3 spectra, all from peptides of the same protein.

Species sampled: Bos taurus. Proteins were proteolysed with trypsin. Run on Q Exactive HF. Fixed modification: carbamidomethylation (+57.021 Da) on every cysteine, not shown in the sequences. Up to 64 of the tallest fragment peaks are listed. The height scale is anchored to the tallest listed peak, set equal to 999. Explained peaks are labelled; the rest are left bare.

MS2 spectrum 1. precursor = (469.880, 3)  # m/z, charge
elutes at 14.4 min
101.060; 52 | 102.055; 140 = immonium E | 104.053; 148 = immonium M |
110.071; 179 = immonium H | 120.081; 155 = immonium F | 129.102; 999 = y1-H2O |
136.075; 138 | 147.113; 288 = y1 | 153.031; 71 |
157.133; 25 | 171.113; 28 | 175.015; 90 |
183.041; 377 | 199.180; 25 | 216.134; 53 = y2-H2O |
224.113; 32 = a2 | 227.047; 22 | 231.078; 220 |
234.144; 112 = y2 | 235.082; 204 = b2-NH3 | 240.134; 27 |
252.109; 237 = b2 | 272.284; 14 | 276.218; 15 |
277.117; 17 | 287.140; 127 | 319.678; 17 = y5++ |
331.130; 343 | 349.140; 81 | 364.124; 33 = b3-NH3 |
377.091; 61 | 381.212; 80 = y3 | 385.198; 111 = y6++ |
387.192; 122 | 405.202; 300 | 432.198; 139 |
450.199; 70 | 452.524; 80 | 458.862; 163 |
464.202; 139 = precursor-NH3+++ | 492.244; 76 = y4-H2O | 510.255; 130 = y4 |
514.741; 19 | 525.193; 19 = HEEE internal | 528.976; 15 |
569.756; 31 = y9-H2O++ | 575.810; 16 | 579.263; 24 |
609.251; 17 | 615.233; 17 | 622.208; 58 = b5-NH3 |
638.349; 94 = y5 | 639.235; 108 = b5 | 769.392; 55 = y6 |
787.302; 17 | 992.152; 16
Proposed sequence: NHEEEMKEFSK
Conf.: confident

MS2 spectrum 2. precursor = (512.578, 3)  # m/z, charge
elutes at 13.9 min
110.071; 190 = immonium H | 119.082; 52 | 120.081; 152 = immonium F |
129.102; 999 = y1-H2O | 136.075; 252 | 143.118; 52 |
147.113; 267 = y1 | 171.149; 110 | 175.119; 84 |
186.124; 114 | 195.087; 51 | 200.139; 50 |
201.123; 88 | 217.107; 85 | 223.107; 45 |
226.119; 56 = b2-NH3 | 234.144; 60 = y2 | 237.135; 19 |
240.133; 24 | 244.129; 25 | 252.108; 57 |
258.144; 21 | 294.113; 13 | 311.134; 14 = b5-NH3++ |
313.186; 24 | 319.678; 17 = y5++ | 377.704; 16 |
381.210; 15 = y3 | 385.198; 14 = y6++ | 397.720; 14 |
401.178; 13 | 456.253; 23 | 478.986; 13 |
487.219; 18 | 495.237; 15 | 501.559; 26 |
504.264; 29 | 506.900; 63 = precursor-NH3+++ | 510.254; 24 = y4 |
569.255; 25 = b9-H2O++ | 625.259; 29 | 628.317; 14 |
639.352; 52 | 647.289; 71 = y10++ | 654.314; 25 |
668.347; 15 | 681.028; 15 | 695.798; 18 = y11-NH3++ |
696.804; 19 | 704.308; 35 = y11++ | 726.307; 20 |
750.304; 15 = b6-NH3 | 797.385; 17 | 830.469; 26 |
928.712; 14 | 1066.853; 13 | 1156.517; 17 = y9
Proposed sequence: KNHEEEMKEFSK
Conf.: confident

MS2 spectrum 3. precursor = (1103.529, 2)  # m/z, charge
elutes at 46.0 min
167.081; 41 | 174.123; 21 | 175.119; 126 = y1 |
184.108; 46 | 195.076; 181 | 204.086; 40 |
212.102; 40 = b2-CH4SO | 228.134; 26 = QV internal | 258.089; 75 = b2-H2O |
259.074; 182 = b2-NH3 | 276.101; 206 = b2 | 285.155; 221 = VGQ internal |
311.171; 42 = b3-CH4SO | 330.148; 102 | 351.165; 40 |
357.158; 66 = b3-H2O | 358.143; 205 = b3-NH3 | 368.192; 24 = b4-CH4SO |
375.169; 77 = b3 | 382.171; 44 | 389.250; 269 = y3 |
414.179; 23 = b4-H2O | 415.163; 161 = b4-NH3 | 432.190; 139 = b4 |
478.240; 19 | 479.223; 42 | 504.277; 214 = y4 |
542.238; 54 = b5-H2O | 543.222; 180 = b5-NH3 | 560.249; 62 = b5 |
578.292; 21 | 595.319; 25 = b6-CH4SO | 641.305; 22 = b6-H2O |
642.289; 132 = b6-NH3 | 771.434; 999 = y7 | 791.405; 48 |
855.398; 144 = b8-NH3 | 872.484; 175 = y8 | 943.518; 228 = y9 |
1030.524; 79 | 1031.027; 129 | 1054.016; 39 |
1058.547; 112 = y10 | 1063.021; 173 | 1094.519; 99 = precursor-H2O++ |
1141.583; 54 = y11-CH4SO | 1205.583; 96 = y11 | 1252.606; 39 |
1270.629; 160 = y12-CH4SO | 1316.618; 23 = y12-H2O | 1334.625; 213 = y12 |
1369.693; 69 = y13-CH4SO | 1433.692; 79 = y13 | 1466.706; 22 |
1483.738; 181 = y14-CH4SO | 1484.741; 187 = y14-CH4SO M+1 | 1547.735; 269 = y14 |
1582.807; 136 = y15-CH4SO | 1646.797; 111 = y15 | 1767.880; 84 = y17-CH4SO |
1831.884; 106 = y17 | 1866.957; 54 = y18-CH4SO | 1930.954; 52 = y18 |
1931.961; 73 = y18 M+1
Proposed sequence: QM[+15.9949]VGQVNVEM[+15.9949]DATPGIDLTR
Conf.: confident

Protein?
IF rod domain-containing protein (KRT13, A0A3Q1LJB2).

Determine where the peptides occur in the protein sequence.
KNHEEEMKEFSK (237-248), NHEEEMKEFSK (238-248), QMVGQVNVEMDATPGIDLTR (249-268).

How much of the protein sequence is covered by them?
Sequence coverage: 32/415 residues, 8%.